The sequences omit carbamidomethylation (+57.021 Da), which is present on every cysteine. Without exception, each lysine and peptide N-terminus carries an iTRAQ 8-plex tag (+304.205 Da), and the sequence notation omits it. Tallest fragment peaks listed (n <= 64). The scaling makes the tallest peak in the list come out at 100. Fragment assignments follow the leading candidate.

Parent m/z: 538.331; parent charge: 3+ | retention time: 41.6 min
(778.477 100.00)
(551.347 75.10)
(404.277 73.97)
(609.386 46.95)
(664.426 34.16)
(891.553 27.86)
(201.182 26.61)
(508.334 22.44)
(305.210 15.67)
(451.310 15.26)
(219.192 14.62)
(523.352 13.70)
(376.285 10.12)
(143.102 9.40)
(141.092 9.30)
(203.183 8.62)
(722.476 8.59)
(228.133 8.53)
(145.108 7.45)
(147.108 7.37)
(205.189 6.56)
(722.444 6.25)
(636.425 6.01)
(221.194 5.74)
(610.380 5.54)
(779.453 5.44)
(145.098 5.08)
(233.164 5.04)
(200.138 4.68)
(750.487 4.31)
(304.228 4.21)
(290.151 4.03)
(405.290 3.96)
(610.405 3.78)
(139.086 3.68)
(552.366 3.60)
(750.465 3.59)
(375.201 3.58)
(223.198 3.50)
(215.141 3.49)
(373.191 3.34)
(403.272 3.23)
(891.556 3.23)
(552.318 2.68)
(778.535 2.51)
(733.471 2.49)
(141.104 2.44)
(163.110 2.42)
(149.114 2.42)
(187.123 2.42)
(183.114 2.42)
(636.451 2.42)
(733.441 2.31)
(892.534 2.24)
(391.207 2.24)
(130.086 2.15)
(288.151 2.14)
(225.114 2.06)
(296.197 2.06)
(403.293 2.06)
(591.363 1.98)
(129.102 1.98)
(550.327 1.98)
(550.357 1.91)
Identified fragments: 200.14 int(LN-CO), 228.13 int(LN), 296.20 y(3)-H2O^2+, 305.21 whole tag, 375.20 int(FLN), 376.29 a(1), 404.28 b(1), 451.31 y(1), 508.33 y(2), 523.35 a(2), 551.35 b(2), 609.39 y(3), 636.45 a(3), 664.43 b(3), 722.48 y(4), 778.48 b(4), 891.56 b(5)
Putative peptide: VFLNIITGK [99%]
Mods: only the fixed ones
Elemental formula: C62[13C]14H129N17[15N]2O18
Calculated mass: 1612.0173 Da
Backbone bonds with an ion: 8 of 8
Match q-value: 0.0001
Stretches of unproven order: none

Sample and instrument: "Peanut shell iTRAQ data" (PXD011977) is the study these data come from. The sample derives from Arachis hypogaea. Sample conditions: run type: fraction series; material: shell; extract: high-pH reversed-phase peptide fraction; itraq channels: mixed treatment conditions. Digestion: trypsin. Instrument for these spectra: TripleTOF 5600.